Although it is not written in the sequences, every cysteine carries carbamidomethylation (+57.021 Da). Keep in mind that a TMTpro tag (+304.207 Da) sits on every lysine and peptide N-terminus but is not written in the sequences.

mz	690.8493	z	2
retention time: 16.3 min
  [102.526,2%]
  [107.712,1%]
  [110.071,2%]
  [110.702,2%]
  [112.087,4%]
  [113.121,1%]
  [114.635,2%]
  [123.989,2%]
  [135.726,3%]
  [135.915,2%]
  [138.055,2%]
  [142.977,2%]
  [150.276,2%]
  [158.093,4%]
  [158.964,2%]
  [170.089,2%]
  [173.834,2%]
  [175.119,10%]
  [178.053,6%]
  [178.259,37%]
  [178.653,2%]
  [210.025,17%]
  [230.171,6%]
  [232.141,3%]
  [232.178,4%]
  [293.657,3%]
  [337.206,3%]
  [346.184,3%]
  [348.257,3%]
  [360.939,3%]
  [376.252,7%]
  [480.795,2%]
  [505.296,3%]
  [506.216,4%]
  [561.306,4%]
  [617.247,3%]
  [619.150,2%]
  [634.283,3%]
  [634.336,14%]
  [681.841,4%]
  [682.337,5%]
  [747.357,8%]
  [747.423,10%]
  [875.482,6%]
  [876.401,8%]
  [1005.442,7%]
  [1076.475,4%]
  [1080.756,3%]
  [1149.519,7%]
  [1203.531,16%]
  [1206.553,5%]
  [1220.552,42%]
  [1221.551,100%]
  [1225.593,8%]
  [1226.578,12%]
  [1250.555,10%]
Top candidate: AEEIQCNGR
Reliability: 99%
PTMs: only the fixed ones | Calculated mass: 1379.6788 Da | Precursor error: +3.8 ppm | Matched intensity: 24% | Source protein: Cysteine and glycine-rich protein 3 (Csrp3, P50462) | Residues: 20-28 | Neutral mass: 1379.684 Da | Specificity: one end was not made by the enzyme | Order not fixed by the main ion series: none
Peaks accounted for: 112.09 = imm. R-NH3 | 158.09 = y1-NH3 | 175.12 = y1 | 232.14 = y2 | 346.18 = y3 | 348.26 = a1 | 376.25 = b1 | 505.30 = b2 | 506.22 = y4 | 617.25 = y5-NH3 | 634.34 = b3 | 681.84 = p-H2O^2 | 682.34 = p-NH3^2 | 747.36 = y6 | 747.42 = b4 | 875.48 = b5 | 876.40 = y7 | 1005.44 = y8

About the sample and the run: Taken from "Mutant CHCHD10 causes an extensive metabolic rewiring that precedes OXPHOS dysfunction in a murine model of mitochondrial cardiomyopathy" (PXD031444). Sample organism: Mus musculus. Experimental condition: material: heart. Proteolysis was carried out with trypsin. Tandem mass spectra were obtained on Orbitrap Fusion Lumos by means of HCD fragmentation.